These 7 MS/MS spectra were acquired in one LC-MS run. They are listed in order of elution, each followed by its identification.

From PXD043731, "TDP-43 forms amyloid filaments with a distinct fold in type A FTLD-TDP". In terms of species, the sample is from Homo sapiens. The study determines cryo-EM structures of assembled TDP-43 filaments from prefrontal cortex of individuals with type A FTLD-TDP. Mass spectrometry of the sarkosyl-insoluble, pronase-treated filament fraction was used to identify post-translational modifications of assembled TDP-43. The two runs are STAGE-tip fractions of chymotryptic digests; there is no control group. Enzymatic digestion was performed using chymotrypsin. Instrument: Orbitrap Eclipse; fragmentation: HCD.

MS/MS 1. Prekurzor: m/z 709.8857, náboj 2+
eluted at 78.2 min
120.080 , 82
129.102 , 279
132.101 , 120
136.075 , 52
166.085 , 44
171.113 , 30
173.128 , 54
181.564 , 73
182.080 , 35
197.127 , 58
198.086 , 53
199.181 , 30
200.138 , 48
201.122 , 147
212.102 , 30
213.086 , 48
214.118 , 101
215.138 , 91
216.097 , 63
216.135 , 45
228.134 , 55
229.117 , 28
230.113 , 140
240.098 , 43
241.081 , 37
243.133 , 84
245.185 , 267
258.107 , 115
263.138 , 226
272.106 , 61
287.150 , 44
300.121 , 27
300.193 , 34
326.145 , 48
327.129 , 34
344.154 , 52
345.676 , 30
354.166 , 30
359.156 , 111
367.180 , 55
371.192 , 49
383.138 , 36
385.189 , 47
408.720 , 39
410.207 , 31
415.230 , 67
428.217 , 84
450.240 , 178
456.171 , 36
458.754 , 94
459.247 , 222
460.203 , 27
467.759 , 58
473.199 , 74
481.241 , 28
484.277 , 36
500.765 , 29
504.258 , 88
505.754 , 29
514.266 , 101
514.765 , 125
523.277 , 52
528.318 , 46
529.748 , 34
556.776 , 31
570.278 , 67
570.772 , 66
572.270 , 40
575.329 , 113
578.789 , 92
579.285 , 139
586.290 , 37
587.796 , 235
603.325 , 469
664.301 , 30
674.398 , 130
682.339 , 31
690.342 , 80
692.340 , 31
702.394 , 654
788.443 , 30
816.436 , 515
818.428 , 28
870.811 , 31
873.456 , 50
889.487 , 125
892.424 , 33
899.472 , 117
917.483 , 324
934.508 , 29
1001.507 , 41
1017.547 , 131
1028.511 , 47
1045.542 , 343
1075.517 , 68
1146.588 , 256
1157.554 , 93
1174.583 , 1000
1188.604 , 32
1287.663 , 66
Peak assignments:
  132.101 y1 +L
  245.185 y2 +L
  504.258 b4
  603.325 b5 +V
  702.394 b6 +V
  816.436 b7 +N
  408.720 b7²⁺
  917.483 b8 +T
  459.247 b8²⁺
  1045.542 b9 +Q
  523.277 b9²⁺
  1174.583 b10 +E
  587.796 b10²⁺
  1287.663 b11 +L
  484.277 y4-H2O
  287.150 b2-NH3
  899.472 b8-H2O
  450.240 b8-H2O²⁺
  1028.511 b9-NH3
  514.266 b9-H2O²⁺
  514.765 b9-NH3²⁺
  1157.554 b10-NH3
  578.789 b10-H2O²⁺
  579.285 b10-NH3²⁺
  575.329 a5
  674.398 a6
  788.443 a7
  889.487 a8
  1017.547 a9
  1146.588 a10
  171.113 internal-AV
  198.086 internal-NT-H2O
  212.102 internal-TQ-H2O
  214.118 internal-VN
  215.138 internal-EL-CO
  216.097 internal-NT
  230.113 internal-TQ
  240.098 internal-QE-H2O
  243.133 internal-EL
  258.107 internal-QE
  326.145 internal-NTQ-H2O
  344.154 internal-NTQ
  359.156 internal-TQE
  371.192 internal-QEL
  473.199 internal-NTQE
  120.080 immonium F
Proposed sequence: FREAVVNTQELL (confident)
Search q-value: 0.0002; Protein match: Pre-mRNA-processing-splicing factor 8 (PRPF8, Q6P2Q9); Stretches of unproven order: F1-A4

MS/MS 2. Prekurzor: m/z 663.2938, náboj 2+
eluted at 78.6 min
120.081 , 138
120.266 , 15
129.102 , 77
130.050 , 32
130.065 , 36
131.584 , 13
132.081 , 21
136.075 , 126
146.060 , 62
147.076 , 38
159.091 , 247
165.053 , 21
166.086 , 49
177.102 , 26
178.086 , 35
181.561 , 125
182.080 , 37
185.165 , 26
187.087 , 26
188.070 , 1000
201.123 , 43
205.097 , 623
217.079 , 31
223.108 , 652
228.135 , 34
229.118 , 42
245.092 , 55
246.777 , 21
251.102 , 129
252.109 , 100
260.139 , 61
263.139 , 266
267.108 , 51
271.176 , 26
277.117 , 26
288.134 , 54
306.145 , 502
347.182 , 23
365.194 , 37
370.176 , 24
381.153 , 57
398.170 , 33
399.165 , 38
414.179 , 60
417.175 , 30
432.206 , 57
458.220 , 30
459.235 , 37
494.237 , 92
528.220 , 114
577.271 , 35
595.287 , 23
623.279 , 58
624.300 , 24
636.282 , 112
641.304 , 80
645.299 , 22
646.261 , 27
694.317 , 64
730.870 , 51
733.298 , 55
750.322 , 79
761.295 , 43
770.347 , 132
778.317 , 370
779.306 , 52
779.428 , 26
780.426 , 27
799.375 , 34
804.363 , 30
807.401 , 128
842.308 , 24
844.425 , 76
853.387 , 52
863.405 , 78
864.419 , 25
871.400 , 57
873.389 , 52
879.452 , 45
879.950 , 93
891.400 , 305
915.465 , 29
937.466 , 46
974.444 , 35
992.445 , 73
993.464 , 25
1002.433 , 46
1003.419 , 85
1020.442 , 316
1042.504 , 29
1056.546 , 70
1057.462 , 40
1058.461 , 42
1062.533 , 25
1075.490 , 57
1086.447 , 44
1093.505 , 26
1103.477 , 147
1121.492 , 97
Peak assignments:
  205.097 y1 +W
  306.145 y2 +T
  799.375 y6
  1075.490 y8 +FE
  251.102 b2 +SY
  398.170 b3 +F
  778.317 b6 +EHN
  891.400 b7 +L
  1020.442 b8 +E
  1121.492 b9 +T
  187.087 y1-H2O
  288.134 y2-H2O
  417.175 y3-H2O
  1058.461 y8-NH3
  646.261 b5-H2O
  761.295 b6-NH3
  381.153 b6-NH3²⁺
  873.389 b7-H2O
  1002.433 b8-H2O
  1003.419 b8-NH3
  1103.477 b9-H2O
  223.108 a2
  370.176 a3
  750.322 a6
  863.405 a7
  992.445 a8
  228.135 internal-NL
  252.109 internal-HN
  267.108 internal-EH
  277.117 internal-FE
  365.194 internal-HNL
  414.179 internal-FEH
  494.237 internal-EHNL
  528.220 internal-FEHN
  120.081 immonium F
  136.075 immonium Y
  159.091 immonium W
Proposed sequence: SYFEHNLETW (confident)
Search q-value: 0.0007; Protein match: Guanine nucleotide-binding protein-like 1 (GNL1, P36915); Stretches of unproven order: S1-Y2, H5-N6

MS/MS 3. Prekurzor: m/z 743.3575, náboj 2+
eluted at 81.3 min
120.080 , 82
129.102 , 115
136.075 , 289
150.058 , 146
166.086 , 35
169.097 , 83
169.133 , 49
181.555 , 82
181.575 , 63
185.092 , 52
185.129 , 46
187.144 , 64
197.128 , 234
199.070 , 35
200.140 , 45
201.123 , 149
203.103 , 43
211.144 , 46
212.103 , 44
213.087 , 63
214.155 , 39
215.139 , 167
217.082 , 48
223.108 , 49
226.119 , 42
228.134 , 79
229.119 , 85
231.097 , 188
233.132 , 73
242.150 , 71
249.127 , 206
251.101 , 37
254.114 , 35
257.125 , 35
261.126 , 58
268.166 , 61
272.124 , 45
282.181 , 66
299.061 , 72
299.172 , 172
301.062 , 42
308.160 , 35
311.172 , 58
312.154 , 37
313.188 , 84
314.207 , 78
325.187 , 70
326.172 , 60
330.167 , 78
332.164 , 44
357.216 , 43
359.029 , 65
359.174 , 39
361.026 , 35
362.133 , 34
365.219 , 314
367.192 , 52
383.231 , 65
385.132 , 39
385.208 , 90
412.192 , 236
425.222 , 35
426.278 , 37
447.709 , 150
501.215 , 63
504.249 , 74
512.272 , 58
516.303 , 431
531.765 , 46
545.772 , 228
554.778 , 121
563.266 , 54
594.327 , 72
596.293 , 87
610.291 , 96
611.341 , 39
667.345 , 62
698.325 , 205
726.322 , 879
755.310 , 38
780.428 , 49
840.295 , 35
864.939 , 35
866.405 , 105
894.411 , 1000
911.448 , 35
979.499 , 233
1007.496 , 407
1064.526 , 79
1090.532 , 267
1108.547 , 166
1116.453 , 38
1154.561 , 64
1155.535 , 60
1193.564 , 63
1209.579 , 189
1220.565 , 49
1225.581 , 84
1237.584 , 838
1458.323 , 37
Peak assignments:
  150.058 y1 +M
  249.127 y2 +V
  726.322 b6
  412.192 b7²⁺ +P
  894.411 b8 +A
  447.709 b8²⁺
  1007.496 b9 +L
  504.249 b9²⁺
  1108.547 b10 +T
  554.778 b10²⁺
  1237.584 b11 +E
  1090.532 b10-H2O
  545.772 b10-H2O²⁺
  1220.565 b11-NH3
  610.291 b11-H2O²⁺
  698.325 a6
  979.499 a9
  169.097 internal-PA
  185.129 internal-AL
  187.144 internal-LT-CO
  197.128 internal-LT-H2O
  201.123 internal-EV-CO
  203.103 internal-TE-CO
  213.087 internal-TE-H2O
  215.139 internal-LT
  229.119 internal-EV
  231.097 internal-TE
  282.181 internal-PAL
  312.154 internal-TEV-H2O
  330.167 internal-TEV
  332.164 internal-YPA
  383.231 internal-PALT
  512.272 internal-PALTE
  611.341 internal-PALTEV
  136.075 immonium Y
Proposed sequence: RYEGGYPALTEVM (fairly confident)
Stretches of unproven order: R1-Y6

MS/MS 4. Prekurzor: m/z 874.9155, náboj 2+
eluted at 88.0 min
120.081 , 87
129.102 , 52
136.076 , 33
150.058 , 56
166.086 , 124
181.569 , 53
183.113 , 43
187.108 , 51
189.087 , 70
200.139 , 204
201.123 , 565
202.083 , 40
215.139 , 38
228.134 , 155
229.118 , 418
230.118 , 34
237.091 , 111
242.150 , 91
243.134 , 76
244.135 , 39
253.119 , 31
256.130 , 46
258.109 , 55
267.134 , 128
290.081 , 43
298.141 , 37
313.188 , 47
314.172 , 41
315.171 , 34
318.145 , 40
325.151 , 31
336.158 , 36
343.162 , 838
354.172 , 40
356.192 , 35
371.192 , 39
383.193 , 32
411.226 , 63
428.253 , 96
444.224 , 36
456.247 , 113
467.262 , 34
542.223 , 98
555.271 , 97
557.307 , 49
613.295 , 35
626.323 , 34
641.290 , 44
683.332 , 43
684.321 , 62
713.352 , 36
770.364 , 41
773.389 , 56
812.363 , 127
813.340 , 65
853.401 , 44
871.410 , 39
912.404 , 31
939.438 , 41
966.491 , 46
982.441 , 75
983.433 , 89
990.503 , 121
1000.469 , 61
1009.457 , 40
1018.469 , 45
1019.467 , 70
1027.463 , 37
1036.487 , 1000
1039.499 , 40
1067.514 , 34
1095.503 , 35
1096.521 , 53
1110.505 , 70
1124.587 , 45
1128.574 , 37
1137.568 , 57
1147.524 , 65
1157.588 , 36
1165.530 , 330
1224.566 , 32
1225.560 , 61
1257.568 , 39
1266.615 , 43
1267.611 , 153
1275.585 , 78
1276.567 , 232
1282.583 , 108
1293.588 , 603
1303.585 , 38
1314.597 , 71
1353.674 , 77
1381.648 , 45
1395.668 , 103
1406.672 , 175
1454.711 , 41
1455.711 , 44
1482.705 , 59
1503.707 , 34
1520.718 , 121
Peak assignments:
  166.086 y1 +F
  267.134 y2 +T
  939.438 y7
  1036.487 y8 +P
  1165.530 y9 +E
  1293.588 y10 +Q
  1406.672 y11 +I
  1520.718 y12 +N
  229.118 b2 +DI
  343.162 b3 +N
  456.247 b4 +I
  713.352 b6 +QE
  1267.611 b10
  1395.668 b11 +Q
  1482.705 b12 +S
  336.158 y3-H2O
  1018.469 y8-H2O
  1019.467 y8-NH3
  1147.524 y9-H2O
  1275.585 y10-H2O
  1276.567 y10-NH3
  325.151 b3-H2O
  201.123 a2
  315.171 a3
  428.253 a4
  1454.711 a12
  189.087 internal-ST
  200.139 internal-IN-CO
  228.134 internal-IN
  242.150 internal-IQ
  258.109 internal-QE
  356.192 internal-NIQ
  371.192 internal-IQE
  555.271 internal-PRWD
  683.332 internal-PRWDQ
  770.364 internal-PRWDQS
  120.081 immonium F
  1455.711 a12 M+1
Proposed sequence: DINIQEPRWDQSTF (confident)
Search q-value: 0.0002; Protein match: Sideroflexin-3 (SFXN3, Q9BWM7); Stretches of unproven order: D1-I2, R8-D10

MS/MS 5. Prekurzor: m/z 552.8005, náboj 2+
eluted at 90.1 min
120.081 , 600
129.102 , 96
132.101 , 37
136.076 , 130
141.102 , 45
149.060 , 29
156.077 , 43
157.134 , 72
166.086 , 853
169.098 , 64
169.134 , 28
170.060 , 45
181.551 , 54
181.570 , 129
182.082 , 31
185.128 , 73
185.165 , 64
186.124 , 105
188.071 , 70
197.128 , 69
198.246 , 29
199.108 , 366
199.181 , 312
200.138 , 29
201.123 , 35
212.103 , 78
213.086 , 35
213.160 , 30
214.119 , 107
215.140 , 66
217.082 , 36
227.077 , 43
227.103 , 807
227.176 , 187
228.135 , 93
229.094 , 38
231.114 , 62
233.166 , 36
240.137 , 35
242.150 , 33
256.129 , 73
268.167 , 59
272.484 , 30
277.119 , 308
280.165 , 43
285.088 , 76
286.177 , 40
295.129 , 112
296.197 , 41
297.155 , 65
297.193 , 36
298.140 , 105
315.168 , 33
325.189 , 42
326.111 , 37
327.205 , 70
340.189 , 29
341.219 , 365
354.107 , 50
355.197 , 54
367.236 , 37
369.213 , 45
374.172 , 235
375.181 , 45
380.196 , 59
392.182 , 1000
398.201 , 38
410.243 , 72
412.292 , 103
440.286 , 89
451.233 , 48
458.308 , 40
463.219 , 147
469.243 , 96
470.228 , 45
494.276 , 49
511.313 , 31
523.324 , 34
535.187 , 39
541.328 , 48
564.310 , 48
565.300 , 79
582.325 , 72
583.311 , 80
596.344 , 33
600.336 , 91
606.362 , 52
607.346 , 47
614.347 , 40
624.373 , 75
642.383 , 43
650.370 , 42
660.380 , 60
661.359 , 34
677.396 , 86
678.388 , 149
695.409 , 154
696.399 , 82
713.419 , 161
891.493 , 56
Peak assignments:
  166.086 y1 +F
  295.129 y2 +E
  392.182 y3 +P
  463.219 y4 +A
  227.176 b2 +LL
  341.219 b3 +N
  440.286 b4 +V
  642.383 b6 +TT
  713.419 b7 +A
  277.119 y2-H2O
  374.172 y3-H2O
  523.324 b5-H2O
  624.373 b6-H2O
  695.409 b7-H2O
  696.399 b7-NH3
  199.181 a2
  412.292 a4
  141.102 internal-AP-CO
  169.098 internal-AP
  186.124 internal-NV-CO
  199.108 internal-PE-CO
  200.138 internal-LN-CO
  201.123 internal-VT
  214.119 internal-NV
  227.103 internal-PE
  228.135 internal-LN
  297.155 internal-NVT-H2O
  298.140 internal-APE
  315.168 internal-NVT
  327.205 internal-LNV
  120.081 immonium F
Proposed sequence: LLNVTTAPEF (confident)
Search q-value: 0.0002; Protein match: Cytochrome b-c1 complex subunit 2, mitochondrial (UQCRC2, P22695); Stretches of unproven order: none

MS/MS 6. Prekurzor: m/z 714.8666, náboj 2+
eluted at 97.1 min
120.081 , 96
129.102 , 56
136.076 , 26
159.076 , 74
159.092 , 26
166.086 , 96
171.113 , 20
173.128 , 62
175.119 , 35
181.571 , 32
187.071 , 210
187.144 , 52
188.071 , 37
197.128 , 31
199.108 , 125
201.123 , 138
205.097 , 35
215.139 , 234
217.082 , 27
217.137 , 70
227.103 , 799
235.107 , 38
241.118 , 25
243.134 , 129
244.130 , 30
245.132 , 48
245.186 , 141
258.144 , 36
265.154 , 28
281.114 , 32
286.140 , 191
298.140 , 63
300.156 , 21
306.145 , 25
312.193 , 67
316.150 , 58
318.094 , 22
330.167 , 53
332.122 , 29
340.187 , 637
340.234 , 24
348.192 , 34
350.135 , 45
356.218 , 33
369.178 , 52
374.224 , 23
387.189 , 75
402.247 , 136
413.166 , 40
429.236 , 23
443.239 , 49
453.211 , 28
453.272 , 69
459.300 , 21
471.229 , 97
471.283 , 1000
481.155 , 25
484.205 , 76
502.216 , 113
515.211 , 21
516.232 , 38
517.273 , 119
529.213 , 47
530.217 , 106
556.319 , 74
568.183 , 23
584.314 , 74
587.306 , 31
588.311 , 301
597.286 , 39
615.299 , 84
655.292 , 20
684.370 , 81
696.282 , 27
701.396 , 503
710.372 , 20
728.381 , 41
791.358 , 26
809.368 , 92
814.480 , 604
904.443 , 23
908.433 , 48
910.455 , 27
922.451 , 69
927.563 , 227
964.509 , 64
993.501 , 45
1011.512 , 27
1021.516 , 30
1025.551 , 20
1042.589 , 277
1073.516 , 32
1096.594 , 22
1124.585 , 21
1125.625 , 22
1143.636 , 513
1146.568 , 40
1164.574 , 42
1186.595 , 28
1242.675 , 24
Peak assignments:
  166.086 y1 +F
  265.154 y2 +V
  1073.516 y9
  1186.595 y10 +L
  243.134 b2 +EI
  356.218 b3 +L
  1164.574 b10
  655.292 b6-H2O
  1146.568 b10-H2O
  215.139 a2
  120.081 immonium F
  136.076 immonium Y
Proposed sequence: EILSDDYSKIVF (fairly confident)
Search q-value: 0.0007; Protein match: Nucleolar protein 10 (NOL10, Q9BSC4); Stretches of unproven order: E1-I2, S4-I10

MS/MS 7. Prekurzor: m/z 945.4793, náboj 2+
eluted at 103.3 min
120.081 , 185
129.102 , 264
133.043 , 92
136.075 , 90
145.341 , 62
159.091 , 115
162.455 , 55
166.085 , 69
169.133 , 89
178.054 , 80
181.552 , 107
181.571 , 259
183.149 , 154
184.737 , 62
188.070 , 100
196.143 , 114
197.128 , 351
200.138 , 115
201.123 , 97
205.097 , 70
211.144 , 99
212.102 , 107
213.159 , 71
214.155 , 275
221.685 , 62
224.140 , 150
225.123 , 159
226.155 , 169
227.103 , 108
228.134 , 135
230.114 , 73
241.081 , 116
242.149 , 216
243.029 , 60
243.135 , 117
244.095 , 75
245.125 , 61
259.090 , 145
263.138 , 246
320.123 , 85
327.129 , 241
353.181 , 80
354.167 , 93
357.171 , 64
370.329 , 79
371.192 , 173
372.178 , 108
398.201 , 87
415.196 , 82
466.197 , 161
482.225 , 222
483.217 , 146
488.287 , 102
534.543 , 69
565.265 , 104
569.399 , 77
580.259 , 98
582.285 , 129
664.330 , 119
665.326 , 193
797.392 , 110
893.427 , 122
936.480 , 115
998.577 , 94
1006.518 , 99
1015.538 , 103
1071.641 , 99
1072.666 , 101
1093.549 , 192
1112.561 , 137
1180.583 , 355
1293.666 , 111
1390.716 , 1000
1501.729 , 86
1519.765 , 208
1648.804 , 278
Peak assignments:
  166.085 y1 +F
  665.326 y5
  893.427 y7 +LD
  1006.518 y8 +I
  1093.549 y9 +S
  1180.583 y10 +S
  1293.666 y11 +L
  1390.716 y12 +P
  1519.765 y13 +E
  1648.804 y14 +E
  242.149 b2 +QL
  371.192 b3 +E
  582.285 y10-NH3²⁺
  224.140 b2-H2O
  225.123 b2-NH3
  353.181 b3-H2O
  354.167 b3-NH3
  482.225 b4-H2O
  580.259 b5-NH3
  214.155 a2
  936.480 p-H2O²⁺
  183.149 internal-PL-CO
  201.123 internal-LS
  211.144 internal-PL
  227.103 internal-EP
  241.081 internal-EE-H2O
  243.135 internal-LE
  259.090 internal-EE
  372.178 internal-LEE
  120.081 immonium F
Proposed sequence: QLEEPLSSILDRDDIF (confident)
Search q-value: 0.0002; Protein match: Ubiquitin carboxyl-terminal hydrolase 11 (USP11, P51784); Stretches of unproven order: Q1-L2, L10-D11, R12-I15